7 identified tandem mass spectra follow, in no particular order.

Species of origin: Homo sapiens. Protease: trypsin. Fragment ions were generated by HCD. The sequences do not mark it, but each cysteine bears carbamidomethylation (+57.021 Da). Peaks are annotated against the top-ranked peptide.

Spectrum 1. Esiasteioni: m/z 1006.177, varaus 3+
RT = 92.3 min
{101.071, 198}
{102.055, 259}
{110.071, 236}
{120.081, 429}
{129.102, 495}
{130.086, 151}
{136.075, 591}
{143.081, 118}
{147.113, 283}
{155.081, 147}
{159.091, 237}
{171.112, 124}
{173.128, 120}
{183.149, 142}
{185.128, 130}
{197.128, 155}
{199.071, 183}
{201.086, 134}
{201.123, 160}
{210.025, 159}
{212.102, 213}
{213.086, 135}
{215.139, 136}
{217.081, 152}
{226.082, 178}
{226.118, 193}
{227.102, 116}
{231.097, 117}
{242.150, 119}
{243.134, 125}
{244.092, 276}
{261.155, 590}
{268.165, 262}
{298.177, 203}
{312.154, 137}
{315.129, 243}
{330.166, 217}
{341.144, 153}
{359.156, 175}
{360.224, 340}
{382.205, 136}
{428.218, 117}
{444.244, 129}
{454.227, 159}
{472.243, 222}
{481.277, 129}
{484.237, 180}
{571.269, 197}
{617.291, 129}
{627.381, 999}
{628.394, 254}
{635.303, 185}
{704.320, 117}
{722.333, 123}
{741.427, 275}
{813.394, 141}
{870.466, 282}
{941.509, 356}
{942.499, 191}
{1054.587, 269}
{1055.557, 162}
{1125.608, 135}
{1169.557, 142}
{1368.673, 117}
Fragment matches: 147.11 is y1 | 261.16 is y2 | 360.22 is y3 | 627.38 is y6 | 741.43 is y7 | 870.47 is y8 | 941.51 is y9 | 1054.59 is y10 | 143.08 is b2 | 359.16 is b4 | 472.24 is b5 | 635.30 is b6 | 722.33 is b7 | 129.10 is y1-H2O | 130.09 is y1-NH3 | 212.10 is b3-H2O | 341.14 is b4-H2O | 454.23 is b5-H2O | 617.29 is b6-H2O | 704.32 is b7-H2O | 444.24 is a5 | 155.08 is PG internal | 171.11 is GL internal | 173.13 is LS-CO internal | 185.13 is AL internal | 199.07 is SE-H2O internal | 201.09 is EA internal | 201.12 is LS internal | 213.09 is TE-H2O internal | 215.14 is EL-CO internal | 217.08 is SE internal | 226.08 is NE-H2O internal | 231.10 is TE internal | 243.13 is EL internal | 244.09 is NE internal | 268.17 is PGL internal | 298.18 is SPL internal | 312.15 is SEL-H2O internal | 315.13 is NEA internal | 330.17 is SEL internal | 382.21 is NPGL internal | 481.28 is PGLVN internal | 484.24 is PLSGE internal | 102.06 is Imm-E | 136.08 is Imm-Y
Shortlist: {"AASELYSPLSGEVTEINEALAENPGLVNK isolated at M+1": "85%"}

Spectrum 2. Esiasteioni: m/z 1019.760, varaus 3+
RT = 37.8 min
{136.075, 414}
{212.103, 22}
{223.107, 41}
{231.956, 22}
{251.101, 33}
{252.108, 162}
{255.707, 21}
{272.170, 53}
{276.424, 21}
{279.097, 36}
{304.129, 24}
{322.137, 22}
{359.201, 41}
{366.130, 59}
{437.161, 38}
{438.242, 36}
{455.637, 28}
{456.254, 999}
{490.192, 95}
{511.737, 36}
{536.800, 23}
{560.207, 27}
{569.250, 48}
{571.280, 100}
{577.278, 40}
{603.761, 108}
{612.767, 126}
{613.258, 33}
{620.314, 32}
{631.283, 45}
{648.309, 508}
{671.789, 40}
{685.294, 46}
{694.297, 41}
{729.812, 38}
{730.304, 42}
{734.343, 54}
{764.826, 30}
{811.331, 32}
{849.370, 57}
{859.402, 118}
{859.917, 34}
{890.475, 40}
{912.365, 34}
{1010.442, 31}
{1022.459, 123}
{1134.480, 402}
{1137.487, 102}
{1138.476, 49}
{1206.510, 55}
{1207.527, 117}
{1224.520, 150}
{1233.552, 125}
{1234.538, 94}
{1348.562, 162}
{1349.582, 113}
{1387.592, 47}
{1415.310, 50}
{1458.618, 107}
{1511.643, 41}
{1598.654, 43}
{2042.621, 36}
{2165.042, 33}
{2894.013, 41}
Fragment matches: 272.17 is y2 | 359.20 is y3 | 456.25 is y4 | 571.28 is y5 | 734.34 is y6 | 849.37 is y7 | 1134.48 is y10 | 1233.55 is y11 | 1348.56 is y12 | 1511.64 is y13 | 1598.65 is y14 | 252.11 is b2 | 577.28 is b5 | 648.31 is b6 | 859.40 is b8 | 1022.46 is b9 | 511.74 is b9^2 | 1137.49 is b10 | 569.25 is b10^2 | 1224.52 is b11 | 612.77 is b11^2 | 1387.59 is b12 | 694.30 is b12^2 | 1458.62 is b13 | 729.81 is b13^2 | 912.37 is b16^2 | 438.24 is y4-H2O | 631.28 is b6-NH3 | 1206.51 is b11-H2O | 603.76 is b11-H2O^2 | 685.29 is b12-H2O^2 | 764.83 is b14-NH3^2 | 620.31 is a6 | 212.10 is PN internal | 223.11 is SY-CO internal | 251.10 is SY internal | 279.10 is YD internal | 304.13 is SYA-H2O internal | 322.14 is SYA internal | 366.13 is YDS internal | 437.16 is DSYA internal | 490.19 is PNYD internal | 136.08 is Imm-Y
Shortlist: {"NHPDLAPNYDSYASYDVNGNDYDPSPR isolated at M+1": "90%"}

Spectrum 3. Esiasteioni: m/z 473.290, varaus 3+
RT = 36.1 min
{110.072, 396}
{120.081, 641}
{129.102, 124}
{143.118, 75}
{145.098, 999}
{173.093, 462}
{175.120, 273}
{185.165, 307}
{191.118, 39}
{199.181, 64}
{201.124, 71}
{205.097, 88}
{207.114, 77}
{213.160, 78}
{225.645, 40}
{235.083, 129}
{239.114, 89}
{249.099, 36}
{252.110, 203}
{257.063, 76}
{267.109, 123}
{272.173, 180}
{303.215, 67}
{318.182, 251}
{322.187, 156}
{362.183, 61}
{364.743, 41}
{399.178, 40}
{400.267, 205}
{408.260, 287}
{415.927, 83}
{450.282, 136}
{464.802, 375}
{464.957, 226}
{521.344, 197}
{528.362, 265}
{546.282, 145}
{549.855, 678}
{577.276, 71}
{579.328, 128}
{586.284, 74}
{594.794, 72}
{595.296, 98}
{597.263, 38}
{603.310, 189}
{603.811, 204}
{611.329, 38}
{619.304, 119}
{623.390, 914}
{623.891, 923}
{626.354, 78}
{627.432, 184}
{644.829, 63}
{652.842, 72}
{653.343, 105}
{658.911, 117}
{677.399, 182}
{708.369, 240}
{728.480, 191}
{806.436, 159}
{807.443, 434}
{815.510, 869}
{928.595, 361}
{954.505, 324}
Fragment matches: 175.12 is y1 | 272.17 is y2 | 400.27 is y3 | 528.36 is y4 | 627.43 is y5 | 728.48 is y6 | 364.74 is y6^2 | 815.51 is y7 | 408.26 is y7^2 | 928.60 is y8 | 464.80 is y8^2 | 521.34 is y9^2 | 549.86 is y10^2 | 623.39 is y11^2 | 415.93 is y11^3 | 658.91 is y12^2 | 173.09 is b2 | 145.10 is a2 | 201.12 is IS internal | 205.10 is FG internal | 318.18 is FGI internal | 120.08 is Imm-F | 623.89 is y11^2 M+1
Shortlist: {"TAFGIISTVKKPR": "99%"}

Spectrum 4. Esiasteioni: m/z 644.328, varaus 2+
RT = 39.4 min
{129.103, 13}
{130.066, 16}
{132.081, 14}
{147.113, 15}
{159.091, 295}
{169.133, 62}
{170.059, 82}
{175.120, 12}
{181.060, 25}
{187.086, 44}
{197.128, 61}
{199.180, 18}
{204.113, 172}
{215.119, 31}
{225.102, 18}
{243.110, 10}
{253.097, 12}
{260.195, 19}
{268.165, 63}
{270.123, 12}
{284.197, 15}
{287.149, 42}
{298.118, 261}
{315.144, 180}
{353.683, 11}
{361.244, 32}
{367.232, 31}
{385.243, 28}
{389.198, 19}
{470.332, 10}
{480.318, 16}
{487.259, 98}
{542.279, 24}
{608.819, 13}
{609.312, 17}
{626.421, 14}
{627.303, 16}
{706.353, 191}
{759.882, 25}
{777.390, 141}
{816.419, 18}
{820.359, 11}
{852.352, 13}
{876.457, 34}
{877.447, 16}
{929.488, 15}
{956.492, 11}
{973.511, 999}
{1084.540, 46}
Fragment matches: 175.12 is y1 | 706.35 is y6 | 353.68 is y6^2 | 777.39 is y7 | 389.20 is y7^2 | 876.46 is y8 | 973.51 is y9 | 487.26 is y9^2 | 315.14 is b2 | 956.49 is y9-NH3 | 1084.54 is y10-NH3 | 542.28 is y10-H2O^2 | 298.12 is b2-NH3 | 287.15 is a2 | 169.13 is PV-CO internal | 197.13 is PV internal | 268.17 is PVA internal | 159.09 is Imm-W
Shortlist: {"WQPVAPMTTTR": "99%"}

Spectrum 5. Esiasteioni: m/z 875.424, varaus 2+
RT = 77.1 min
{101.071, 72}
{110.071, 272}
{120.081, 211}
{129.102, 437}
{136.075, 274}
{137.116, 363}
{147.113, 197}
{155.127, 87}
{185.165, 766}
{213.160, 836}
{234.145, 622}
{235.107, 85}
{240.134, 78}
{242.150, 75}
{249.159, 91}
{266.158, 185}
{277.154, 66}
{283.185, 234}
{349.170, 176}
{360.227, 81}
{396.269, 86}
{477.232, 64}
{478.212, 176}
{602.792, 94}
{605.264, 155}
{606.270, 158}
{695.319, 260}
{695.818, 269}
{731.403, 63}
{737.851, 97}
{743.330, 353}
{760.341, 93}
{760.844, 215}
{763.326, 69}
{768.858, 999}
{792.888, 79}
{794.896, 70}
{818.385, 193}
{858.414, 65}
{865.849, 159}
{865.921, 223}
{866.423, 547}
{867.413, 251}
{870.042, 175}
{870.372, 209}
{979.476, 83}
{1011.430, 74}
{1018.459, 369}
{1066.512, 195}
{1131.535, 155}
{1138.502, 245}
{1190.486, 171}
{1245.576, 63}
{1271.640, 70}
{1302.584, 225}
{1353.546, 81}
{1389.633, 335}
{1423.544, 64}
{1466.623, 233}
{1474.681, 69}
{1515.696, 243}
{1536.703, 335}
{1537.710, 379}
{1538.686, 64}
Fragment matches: 147.11 is y1 | 234.15 is y2 | 349.17 is y3 | 478.21 is y4 | 606.27 is y5 | 743.33 is y6 | 1018.46 is y8 | 1131.54 is y9 | 1245.58 is y10 | 1302.58 is y11 | 1389.63 is y12 | 695.32 is y12^2 | 1536.70 is y13 | 768.86 is y13^2 | 818.39 is y14^2 | 213.16 is b2 | 360.23 is b3 | 731.40 is b7 | 1271.64 is b11 | 1515.70 is b13 | 129.10 is y1-H2O | 760.34 is y13-NH3^2 | 792.89 is b14-H2O^2 | 185.17 is a2 | 865.92 is precursor-H2O^2 | 866.42 is precursor-NH3^2 | 235.11 is FS internal | 101.07 is Imm-Q | 110.07 is Imm-H | 120.08 is Imm-F | 695.82 is y12^2 M+1 | 760.84 is y13-NH3^2 M+1 | 1537.71 is y13 M+1
Shortlist: {"IVFSGNLFQHQEDSK isolated at M+1": "90%"}

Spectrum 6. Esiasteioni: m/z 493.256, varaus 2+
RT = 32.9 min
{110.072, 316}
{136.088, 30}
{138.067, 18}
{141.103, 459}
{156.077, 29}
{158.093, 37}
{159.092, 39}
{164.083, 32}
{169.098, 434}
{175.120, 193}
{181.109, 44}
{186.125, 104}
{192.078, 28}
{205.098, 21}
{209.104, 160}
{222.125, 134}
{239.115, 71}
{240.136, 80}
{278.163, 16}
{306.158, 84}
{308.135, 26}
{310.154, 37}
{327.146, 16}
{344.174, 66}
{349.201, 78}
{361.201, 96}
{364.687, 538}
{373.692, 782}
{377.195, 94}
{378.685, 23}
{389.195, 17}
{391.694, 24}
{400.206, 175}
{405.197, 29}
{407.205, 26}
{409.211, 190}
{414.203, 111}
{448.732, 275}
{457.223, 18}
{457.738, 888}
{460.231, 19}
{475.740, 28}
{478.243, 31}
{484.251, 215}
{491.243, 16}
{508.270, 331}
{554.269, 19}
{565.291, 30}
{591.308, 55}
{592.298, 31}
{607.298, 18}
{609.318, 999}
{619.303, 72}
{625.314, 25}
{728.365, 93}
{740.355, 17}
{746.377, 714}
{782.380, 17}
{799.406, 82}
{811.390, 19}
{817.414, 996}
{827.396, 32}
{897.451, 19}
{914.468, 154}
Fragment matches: 175.12 is y1 | 361.20 is y2 | 508.27 is y3 | 609.32 is y4 | 746.38 is y5 | 373.69 is y5^2 | 817.41 is y6 | 409.21 is y6^2 | 914.47 is y7 | 457.74 is y7^2 | 169.10 is b2 | 240.14 is b3 | 377.20 is b4 | 478.24 is b5 | 625.31 is b6 | 811.39 is b7 | 158.09 is y1-NH3 | 344.17 is y2-NH3 | 491.24 is y3-NH3 | 591.31 is y4-H2O | 728.37 is y5-H2O | 364.69 is y5-H2O^2 | 799.41 is y6-H2O | 400.21 is y6-H2O^2 | 448.73 is y7-H2O^2 | 222.13 is b3-H2O | 460.23 is b5-H2O | 607.30 is b6-H2O | 141.10 is a2 | 349.20 is a4 | 484.25 is precursor-H2O^2 | 181.11 is AH-CO internal | 209.10 is AH internal | 239.12 is HT internal | 306.16 is PAH internal | 310.15 is AHT internal | 407.21 is PAHT internal | 457.22 is AHTF internal | 740.36 is PAHTFW internal | 110.07 is Imm-H | 159.09 is Imm-W
Shortlist: {"APAHTFWR": "99%"}

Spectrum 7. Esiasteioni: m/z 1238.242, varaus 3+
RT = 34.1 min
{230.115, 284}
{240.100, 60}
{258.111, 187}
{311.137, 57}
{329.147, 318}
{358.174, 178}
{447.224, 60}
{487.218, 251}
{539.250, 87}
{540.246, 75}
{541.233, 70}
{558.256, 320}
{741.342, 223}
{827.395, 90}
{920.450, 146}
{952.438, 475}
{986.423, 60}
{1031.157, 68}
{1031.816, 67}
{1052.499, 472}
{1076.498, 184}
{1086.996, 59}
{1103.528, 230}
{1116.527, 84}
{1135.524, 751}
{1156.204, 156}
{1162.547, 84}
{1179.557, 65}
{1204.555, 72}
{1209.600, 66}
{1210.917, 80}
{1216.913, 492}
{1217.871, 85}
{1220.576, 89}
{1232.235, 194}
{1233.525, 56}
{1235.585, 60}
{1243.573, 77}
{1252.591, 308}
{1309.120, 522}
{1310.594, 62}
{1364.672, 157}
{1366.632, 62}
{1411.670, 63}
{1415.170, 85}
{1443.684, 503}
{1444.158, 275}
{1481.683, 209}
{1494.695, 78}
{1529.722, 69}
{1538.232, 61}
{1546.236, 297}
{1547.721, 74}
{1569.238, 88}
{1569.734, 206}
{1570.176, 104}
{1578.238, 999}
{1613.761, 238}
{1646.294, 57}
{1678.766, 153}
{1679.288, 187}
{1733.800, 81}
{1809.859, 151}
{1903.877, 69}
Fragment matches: 986.42 is y9 | 1243.57 is y12 | 1481.68 is y14 | 741.34 is y14^2 | 1903.88 is y18 | 952.44 is y18^2 | 1087.00 is y21^2 | 1135.52 is y22^2 | 1252.59 is y24^2 | 1309.12 is y25^2 | 1366.63 is y26^2 | 1415.17 is y27^2 | 1529.72 is y30^2 | 1578.24 is y31^2 | 1613.76 is y32^2 | 1204.56 is y35^3 | 230.12 is b2 | 358.17 is b3 | 487.22 is b4 | 558.26 is b5 | 827.40 is b8 | 1209.60 is b12 | 1443.68 is b14 | 1809.86 is b18 | 1116.53 is b22^2 | 1235.59 is b24^2 | 1220.58 is y24-CH4SO^2 | 1546.24 is y31-CH4SO^2 | 1569.24 is y31-H2O^2 | 1569.73 is y31-NH3^2 | 1733.80 is y34-NH3^2 | 540.25 is b5-H2O | 541.23 is b5-NH3 | 1216.91 is precursor-CH4SO^3 | 1232.24 is precursor-H2O^3 | 240.10 is QE-H2O internal | 258.11 is QE internal | 311.14 is QEA-H2O internal | 329.15 is QEA internal | 539.25 is PATGPD internal
Shortlist: {"TQQEAPATGPDLPHPGPDGHLDTHSGLSSNSSM(ox)TTR": "90%"}